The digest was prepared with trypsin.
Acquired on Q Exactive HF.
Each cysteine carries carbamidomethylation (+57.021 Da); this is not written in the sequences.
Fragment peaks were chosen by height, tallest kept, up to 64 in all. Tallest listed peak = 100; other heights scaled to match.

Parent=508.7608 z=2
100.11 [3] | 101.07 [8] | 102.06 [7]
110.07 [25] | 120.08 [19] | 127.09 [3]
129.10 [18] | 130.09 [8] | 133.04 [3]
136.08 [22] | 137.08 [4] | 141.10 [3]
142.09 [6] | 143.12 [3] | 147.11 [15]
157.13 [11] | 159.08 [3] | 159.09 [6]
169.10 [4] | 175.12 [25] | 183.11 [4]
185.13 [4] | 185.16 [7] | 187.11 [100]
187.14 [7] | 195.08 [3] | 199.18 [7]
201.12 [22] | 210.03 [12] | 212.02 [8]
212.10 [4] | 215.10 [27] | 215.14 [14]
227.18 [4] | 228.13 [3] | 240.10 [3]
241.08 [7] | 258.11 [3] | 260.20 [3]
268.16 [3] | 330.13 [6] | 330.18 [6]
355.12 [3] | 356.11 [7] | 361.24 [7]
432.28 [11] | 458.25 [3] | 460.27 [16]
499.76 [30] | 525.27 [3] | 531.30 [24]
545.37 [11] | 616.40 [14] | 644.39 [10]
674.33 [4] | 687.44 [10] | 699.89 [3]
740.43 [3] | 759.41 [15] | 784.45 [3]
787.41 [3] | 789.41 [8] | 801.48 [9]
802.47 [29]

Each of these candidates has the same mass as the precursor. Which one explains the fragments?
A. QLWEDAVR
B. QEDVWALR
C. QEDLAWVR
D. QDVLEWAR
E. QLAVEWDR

QEDLAWVR, option C.

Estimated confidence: very high
Explained peaks:
- precursor-H2O++, 499.76
- y1, 175.12
- y4, 531.30
- y3, 460.27
- y6, 759.41
- y5, 644.39
- a1, 101.07
- b3-NH3, 356.11
- b2-NH3, 241.08
- imm. E, 102.06
- imm. W, 159.09
- b3-H2O, 355.12
- b2, 258.11
- b2-H2O, 240.10